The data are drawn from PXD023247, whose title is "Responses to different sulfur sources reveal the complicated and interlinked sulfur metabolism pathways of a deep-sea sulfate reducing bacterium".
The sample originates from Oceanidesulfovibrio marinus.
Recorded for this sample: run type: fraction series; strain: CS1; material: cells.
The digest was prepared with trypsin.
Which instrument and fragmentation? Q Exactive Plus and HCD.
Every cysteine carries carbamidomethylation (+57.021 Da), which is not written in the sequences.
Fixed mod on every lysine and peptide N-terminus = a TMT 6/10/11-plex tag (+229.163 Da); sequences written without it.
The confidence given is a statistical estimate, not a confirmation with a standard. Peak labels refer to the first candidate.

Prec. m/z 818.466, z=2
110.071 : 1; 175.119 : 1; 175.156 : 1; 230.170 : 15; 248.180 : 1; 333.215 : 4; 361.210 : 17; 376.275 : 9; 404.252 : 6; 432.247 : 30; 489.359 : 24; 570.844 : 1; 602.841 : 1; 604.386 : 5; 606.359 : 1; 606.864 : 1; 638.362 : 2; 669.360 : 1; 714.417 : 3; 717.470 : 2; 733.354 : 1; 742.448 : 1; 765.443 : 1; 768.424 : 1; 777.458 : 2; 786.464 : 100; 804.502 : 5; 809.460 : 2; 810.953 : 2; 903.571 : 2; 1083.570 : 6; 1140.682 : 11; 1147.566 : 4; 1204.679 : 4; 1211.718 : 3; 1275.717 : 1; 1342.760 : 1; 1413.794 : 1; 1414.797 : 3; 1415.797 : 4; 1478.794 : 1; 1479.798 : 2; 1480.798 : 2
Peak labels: y1+ at 376.275 | y2+ at 489.359 | y3+ at 604.386 | y4+ at 717.470 | y5+ at 804.502 | y6+ at 903.571 | y9+ at 1204.679 | y9++ at 602.841 | y10+ at 1275.717 | y10++ at 638.362 | b1+ at 361.210 | b2+ at 432.247 | b5+ at 733.354 | b9+ at 1147.566 | y9-CH4SO+ at 1140.682 | y9-CH4SO++ at 570.844 | y10-CH4SO+ at 1211.718 | y10-CH4SO++ at 606.359 | b5-CH4SO+ at 669.360 | b6-CH4SO+ at 768.424 | b9-CH4SO+ at 1083.570 | a1+ at 333.215 | a2+ at 404.252 | precursor-CH4SO++ at 786.464 | precursor-H2O++ at 809.460 | whole tag at 230.170 | y10-CH4SO++ 13C at 606.864
Candidate: MAPGM[+15.9949]VSIDLK
Match confidence: 85%
Could also be: MAP[+15.9949]GMVSIDLK 15%
Same sequence; the site is what is uncertain.
Calculated monoisotopic mass: 1634.9141 Da; Explained intensity: 91%; Bond coverage: 8 of 10; Organism: Oceanidesulfovibrio marinus; Measured neutral mass: 1634.917 Da